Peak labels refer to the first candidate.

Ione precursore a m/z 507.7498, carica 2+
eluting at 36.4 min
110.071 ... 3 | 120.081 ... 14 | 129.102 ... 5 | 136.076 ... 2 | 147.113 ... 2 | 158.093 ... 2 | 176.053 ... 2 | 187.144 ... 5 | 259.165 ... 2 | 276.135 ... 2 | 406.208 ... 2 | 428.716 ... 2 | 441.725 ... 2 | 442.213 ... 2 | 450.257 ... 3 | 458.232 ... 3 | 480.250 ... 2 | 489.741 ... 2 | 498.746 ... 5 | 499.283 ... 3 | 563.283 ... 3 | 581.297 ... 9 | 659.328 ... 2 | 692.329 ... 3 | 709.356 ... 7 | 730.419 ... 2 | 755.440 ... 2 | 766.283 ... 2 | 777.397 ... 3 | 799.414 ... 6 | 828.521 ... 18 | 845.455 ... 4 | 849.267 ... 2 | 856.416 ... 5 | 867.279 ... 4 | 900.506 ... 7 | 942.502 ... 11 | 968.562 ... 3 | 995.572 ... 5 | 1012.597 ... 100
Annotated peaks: 147.113: y1; 480.250: y4; 581.297: y5; 709.356: y6; 428.716: y7²⁺; 129.102: y1-H2O; 563.283: y5-H2O; 692.329: y6-NH3; 498.746: precursor-H2O²⁺; 120.081: imm. F
Peptide candidates:
- GTFQTTMTK, probability 99%
PTMs: none
Error: -0.1 ppm
Explained intensity: 19%
Backbone bonds with an ion: 5 of 8
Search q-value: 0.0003
Protein: Copine-3 (CPNE3, O75131)
Residues: 227-235
Observed mass: 1013.485 Da

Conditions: The sample was obtained from Homo sapiens. Sample details: material: primary tumor tissue (colon); clinical group: colorectal adenocarcinoma; extract: HLA class I peptides (W6/32 immunoprecipitation). Protease digestion: not performed. MS instrument: Orbitrap Ascend.